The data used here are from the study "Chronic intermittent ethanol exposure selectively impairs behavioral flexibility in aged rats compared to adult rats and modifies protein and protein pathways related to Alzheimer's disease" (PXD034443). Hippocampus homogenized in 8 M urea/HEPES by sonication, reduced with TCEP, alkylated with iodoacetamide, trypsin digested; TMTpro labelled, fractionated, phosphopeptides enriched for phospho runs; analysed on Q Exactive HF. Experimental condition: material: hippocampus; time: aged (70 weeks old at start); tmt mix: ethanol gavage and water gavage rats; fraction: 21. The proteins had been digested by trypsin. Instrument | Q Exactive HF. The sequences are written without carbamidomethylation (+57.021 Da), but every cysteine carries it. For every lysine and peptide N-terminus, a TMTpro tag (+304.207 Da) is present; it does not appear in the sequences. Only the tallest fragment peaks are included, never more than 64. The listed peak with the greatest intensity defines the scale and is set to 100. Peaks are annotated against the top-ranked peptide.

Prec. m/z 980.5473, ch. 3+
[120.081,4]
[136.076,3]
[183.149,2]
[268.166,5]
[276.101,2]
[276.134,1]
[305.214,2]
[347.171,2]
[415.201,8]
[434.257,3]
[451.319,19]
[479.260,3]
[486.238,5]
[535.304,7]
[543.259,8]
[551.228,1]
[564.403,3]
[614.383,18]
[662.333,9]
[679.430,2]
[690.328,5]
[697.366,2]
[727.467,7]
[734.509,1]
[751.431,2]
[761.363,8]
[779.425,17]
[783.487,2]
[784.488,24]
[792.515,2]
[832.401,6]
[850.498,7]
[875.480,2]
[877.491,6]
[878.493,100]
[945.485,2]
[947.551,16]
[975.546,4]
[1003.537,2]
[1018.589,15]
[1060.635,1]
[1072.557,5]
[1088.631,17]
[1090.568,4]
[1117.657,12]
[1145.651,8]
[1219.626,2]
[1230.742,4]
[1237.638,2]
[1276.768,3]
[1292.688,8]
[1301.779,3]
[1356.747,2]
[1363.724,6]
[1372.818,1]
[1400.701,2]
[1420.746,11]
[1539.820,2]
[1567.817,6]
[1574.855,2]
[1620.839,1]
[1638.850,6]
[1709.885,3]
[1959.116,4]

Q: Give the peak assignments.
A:
- y1 +K, 451.319
- y2 +Y, 614.383
- y3 +L, 727.467
- y4 +G, 784.488
- y5 +Y, 947.551
- y6 +A, 1018.589
- y7 +V, 1117.657
- y8 +I, 1230.742
- y9 +A, 1301.779
- y10 +A, 1372.818
- b1 +E, 434.257
- b2 +T, 535.304
- b4 +PF, 779.425
- b5 +V, 878.493
- b6 +P, 975.546
- b7 +I, 1088.631
- b8 +G, 1145.651
- b9 +M[+15.9949], 1292.688
- b10 +A, 1363.724
- b11 +G, 1420.746
- b12 +F, 1567.817
- b13 +A, 1638.850
- b14 +A, 1709.885
- b11-CH4SO, 1356.747
- b13-CH4SO, 1574.855
- b13-H2O, 1620.839
- a4, 751.431
- a5, 850.498
- a7, 1060.635
- a12, 1539.820
- internal PIG, 268.166
- internal GM[+15.9949]A, 276.101
- internal AGF, 276.134
- internal AGFA, 347.171
- internal PIGM[+15.9949], 415.201
- internal PIGM[+15.9949]A, 486.238
- internal PIGM[+15.9949]AG, 543.259
- imm F, 120.081
- imm Y, 136.076
- intact tag, 305.214

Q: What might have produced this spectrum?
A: ETPFVPIGM[+15.9949]AGFAAIVAYGLYK
Confidence: almost certain
Alternatives: -
Another precursor seems to contribute: IINDDQSFYADVYLEDGLIK, charge 3, m/z 980.52; its peaks: y2 564.403, y4 734.509, b5 875.480, b6 1003.537, b7 1090.568, b8 1237.638, b9 1400.701